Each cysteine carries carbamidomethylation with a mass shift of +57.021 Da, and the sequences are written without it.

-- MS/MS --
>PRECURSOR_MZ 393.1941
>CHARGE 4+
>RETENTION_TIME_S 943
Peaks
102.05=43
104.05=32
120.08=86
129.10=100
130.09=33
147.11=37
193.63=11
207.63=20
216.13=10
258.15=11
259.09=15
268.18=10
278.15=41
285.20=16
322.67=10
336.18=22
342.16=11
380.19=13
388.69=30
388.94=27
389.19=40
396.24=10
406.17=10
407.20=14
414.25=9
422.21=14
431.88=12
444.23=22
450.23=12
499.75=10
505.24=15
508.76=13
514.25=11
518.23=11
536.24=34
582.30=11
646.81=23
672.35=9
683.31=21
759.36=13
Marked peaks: 147.11: y1, 278.15: y2, 407.20: y3, 536.24: y4, 683.31: y5, 342.16: y5++, 514.25: y8++, 285.20: b2, 414.25: b3, 207.63: b3++, 759.36: b6, 380.19: b6++, 444.23: b7++, 582.30: b9++, 646.81: b10++, 129.10: y1-H2O, 130.09: y1-NH3, 389.19: y3-H2O, 518.23: y4-H2O, 505.24: y8-H2O++, 268.18: b2-NH3, 396.24: b3-H2O, 508.76: b8-H2O++, 388.69: prec-H2O++++, 388.94: prec-NH3++++, 216.13: int. SK, 259.09: int. EE, 102.05: imm. E, 104.05: imm. M, 120.08: imm. F
Best candidate: RKEEESKFEEMK
Assignment confidence: high
Precursor mass error: -2.0 ppm
Share of listed intensity explained: 86%
Protein's organism: Homo sapiens
Observed mass: 1568.747 Da
Residues the ladder does not order: R1-K2, E5-S6

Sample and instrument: Sample organism: Homo sapiens. Digested with trypsin. Fragmentation method: HCD.